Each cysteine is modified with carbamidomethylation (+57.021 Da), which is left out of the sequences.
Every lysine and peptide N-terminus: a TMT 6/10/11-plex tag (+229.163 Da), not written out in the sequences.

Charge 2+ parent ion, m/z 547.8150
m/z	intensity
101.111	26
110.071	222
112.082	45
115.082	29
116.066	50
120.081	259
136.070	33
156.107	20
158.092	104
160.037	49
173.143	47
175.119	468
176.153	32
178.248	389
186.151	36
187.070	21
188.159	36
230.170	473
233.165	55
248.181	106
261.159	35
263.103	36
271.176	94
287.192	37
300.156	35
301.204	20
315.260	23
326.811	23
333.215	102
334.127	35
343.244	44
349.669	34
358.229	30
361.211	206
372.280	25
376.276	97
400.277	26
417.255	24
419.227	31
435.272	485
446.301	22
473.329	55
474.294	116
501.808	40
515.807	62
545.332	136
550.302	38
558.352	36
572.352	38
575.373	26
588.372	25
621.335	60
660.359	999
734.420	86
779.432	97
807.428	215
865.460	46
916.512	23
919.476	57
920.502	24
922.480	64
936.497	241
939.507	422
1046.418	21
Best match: MIADFLR (50%); or MLADFLR (50%)
The sequence fits with Ile and with Leu.
Peak annotations (first sequence):
immonium F	120.081
y1-NH3	158.092
y1	175.119
int. AD	187.070
intact tag	230.170
int. FL-CO	233.165
int. FL	261.159
int. DF	263.103
y2-NH3	271.176
int. IAD	300.156
a1	333.215
b1	361.211
y3	435.272
a2	446.301
b2	474.294
b3	545.332
y4	550.302
y5	621.335
b4	660.359
y6	734.420
a5	779.432
b5	807.428
b6	920.502

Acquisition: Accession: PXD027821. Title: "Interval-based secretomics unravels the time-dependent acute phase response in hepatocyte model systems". Species of origin: Homo sapiens. Sample conditions: material: secretome (cell culture supernatant). Digestion protease: trypsin. Spectra were acquired on Q Exactive.